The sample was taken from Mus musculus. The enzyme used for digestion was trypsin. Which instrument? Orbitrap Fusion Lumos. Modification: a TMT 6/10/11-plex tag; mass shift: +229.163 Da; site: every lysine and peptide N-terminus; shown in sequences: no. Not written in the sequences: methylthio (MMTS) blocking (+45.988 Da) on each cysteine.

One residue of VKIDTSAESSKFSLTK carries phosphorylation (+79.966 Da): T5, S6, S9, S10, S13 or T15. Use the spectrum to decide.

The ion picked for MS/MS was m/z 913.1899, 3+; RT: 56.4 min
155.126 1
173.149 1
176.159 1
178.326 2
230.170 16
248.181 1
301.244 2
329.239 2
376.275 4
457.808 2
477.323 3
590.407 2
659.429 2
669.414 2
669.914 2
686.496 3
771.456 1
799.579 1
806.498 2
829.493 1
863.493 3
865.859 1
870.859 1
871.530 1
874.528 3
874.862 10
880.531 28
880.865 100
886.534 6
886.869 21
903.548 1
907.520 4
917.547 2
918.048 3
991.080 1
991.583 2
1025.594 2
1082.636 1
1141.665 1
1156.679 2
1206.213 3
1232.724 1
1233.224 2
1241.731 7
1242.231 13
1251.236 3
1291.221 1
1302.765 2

The modification sits at S13, so the peptide is VKIDTSAESSKFS(ph)LTK. It is S13, and not T15, that fits y2 at 477.323 and y3 at 590.407. The assignment to S13 agrees with b11(2+) at 917.547 and b12(2+) at 991.080, while the assignment to S10 does not. Placement on S13 fits b11(2+) at 917.547 and b12(2+) at 991.080; placement on S9 does not.

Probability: 0.99
Interpreted peaks:
376.275,y1
477.323,y2
590.407,y3
329.239,b1
686.496,b2
799.579,b3
457.808,b4(2+)
1302.765,b8
917.547,b11(2+)
991.080,b12(2+)
659.429,y4-98
806.498,y5-98
669.414,y8-98(2+)
863.493,y12-98(2+)
1025.594,b13-98(2+)
301.244,a1
880.531,precursor-98(3+)
907.520,precursor-17(3+)
230.170,cleaved tag
669.914,y8-98(2+) isotope
918.048,b11(2+) isotope
991.583,b12(2+) isotope